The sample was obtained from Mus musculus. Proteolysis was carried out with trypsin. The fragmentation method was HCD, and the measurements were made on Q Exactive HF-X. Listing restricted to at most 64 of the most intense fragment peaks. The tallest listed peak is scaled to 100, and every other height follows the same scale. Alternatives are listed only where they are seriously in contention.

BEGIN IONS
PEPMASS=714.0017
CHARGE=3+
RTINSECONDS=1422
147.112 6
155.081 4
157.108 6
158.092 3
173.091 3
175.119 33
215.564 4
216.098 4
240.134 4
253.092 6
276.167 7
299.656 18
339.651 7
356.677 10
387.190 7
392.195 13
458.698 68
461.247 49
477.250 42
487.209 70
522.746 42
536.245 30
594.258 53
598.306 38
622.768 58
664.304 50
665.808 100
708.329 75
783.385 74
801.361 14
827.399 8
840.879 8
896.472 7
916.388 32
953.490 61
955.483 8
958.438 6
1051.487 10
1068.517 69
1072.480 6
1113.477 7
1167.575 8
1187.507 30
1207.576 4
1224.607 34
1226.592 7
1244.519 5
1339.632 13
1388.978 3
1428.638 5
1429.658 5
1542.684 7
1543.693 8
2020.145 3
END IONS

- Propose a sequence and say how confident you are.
  RSYEQHN(deam)GVDGLANHGQTR
Reliability: firm

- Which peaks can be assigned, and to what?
  708.329 parent-NH3³⁺; 783.385 y7; 487.209 b8²⁺; 1068.517 y10; 458.698 b7²⁺; 953.490 y9; 622.768 b11²⁺; 594.258 b10²⁺; 664.304 b5; 461.247 y4; 477.250 y9²⁺; 598.306 y5; 1224.607 y12; 175.119 y1; 916.388 b7; 1187.507 b10; 536.245 b4; 299.656 y5²⁺; 801.361 b6; 392.195 y7²⁺; 1339.632 y13; 356.677 y6²⁺; 1051.487 y10-NH3; 1543.693 b14 iso1; 1167.575 y11; 1542.684 b14; 896.472 y8; 276.167 y2; 1072.480 b9; 253.092 HN(deam) internal; 157.108 y1-H2O; 1244.519 b11; 1428.638 b13; 1207.576 y12-NH3; 158.092 y1-NH3

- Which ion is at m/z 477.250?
  The m/z 477.250 peak is y9²⁺, meaning the last 9 residues (GLANHGQTR), charge 2+.

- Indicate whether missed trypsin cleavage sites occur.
  The number of missed sites is 1: after R1.